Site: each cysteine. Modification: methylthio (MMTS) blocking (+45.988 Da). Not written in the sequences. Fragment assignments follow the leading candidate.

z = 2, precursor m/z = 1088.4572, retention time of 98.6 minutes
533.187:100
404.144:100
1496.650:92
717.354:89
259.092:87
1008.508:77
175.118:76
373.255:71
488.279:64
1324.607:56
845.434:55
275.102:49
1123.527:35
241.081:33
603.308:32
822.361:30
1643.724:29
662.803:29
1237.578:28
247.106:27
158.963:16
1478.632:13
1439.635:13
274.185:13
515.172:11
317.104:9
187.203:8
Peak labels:
175.118  y1 +R
274.185  y2 +V
373.255  y3 +V
488.279  y4 +D
603.308  y5 +D
717.354  y6 +N
845.434  y7 +K
1008.508  y8 +Y
1123.527  y9 +D
1237.578  y10 +N
1324.607  y11 +S
662.803  y11^2
1439.635  y12 +D
1496.650  y13 +G
1643.724  y14 +F
822.361  y14^2
275.102  b2 +[Gln->pyro-Glu]-QY
404.144  b3 +E
533.187  b4 +E
1478.632  y13-18
515.172  b4-18
247.106  a2
241.081  internal EE-18
259.092  internal EE
Candidates:
* [Gln->pyro-Glu]-QYEEFGDSNDYKNDDVVR (99%)
PTMs: cyclisation to pyroglutamate on the N-terminus
Calculated monoisotopic mass: 2174.9029 Da
Precursor mass error: -1.4 ppm
Protein match: Low-affinity Fe(2+) transport protein (FET4, P40988)
Neutral mass: 2174.900 Da
Residues whose order the peaks leave open: Q1-Y2

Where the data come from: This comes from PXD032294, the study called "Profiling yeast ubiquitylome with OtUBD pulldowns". Sample origin: Saccharomyces cerevisiae. Conditions of this sample: material: whole cell lysate, affinity pulldown eluate; medium: YPD; time: mid-exponential phase. Proteins were cut into peptides with trypsin. Instrument of acquisition: Q Exactive.